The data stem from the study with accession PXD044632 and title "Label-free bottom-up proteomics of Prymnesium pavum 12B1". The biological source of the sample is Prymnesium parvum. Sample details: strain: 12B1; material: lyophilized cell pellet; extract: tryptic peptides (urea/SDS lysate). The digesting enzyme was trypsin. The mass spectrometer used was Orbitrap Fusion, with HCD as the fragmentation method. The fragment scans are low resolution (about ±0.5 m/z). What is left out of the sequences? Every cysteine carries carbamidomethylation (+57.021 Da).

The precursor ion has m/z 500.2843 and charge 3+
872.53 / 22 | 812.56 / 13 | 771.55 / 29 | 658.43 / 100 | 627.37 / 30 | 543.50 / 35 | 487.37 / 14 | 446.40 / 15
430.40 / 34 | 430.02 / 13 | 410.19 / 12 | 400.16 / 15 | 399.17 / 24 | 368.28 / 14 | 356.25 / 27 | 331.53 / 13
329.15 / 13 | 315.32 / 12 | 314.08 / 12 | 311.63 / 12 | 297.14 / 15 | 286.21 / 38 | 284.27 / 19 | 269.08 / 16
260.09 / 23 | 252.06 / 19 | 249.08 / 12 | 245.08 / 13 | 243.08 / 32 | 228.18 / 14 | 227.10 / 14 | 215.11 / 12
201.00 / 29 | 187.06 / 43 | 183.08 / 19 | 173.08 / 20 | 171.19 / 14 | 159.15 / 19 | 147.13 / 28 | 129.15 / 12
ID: LNQAEATIDLGLIK - secure
Modified residues: none | Calculated monoisotopic mass: 1497.8403 Da | Precursor error: -6.1 ppm | Bond coverage: 9 of 13 | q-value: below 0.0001 | Protein match: Fibronectin type-III domain-containing protein (AB1Y20_011442, A0AB34ILV7) | Order taken from the database: L1-N2, A4-A6
Fragment annotation:
872.53 / 22 [y(8)] | 812.56 / 13 [unassigned] | 771.55 / 29 [y(7)] | 658.43 / 100 [y(6)] | 627.37 / 30 [b(6)] | 543.50 / 35 [y(5)] | 487.37 / 14 [unassigned] | 446.40 / 15 [unassigned]
430.40 / 34 [y(4)] | 430.02 / 13 [unassigned] | 410.19 / 12 [unassigned] | 400.16 / 15 [unassigned] | 399.17 / 24 [unassigned] | 368.28 / 14 [unassigned] | 356.25 / 27 [b(3)] | 331.53 / 13 [unassigned]
329.15 / 13 [unassigned] | 315.32 / 12 [unassigned] | 314.08 / 12 [unassigned] | 311.63 / 12 [unassigned] | 297.14 / 15 [unassigned] | 286.21 / 38 [unassigned] | 284.27 / 19 [unassigned] | 269.08 / 16 [unassigned]
260.09 / 23 [unassigned] | 252.06 / 19 [unassigned] | 249.08 / 12 [unassigned] | 245.08 / 13 [unassigned] | 243.08 / 32 [unassigned] | 228.18 / 14 [b(2)] | 227.10 / 14 [unassigned] | 215.11 / 12 [unassigned]
201.00 / 29 [unassigned] | 187.06 / 43 [y(3) 2+] | 183.08 / 19 [unassigned] | 173.08 / 20 [unassigned] | 171.19 / 14 [unassigned] | 159.15 / 19 [unassigned] | 147.13 / 28 [y(1)] | 129.15 / 12 [y(1)-H2O]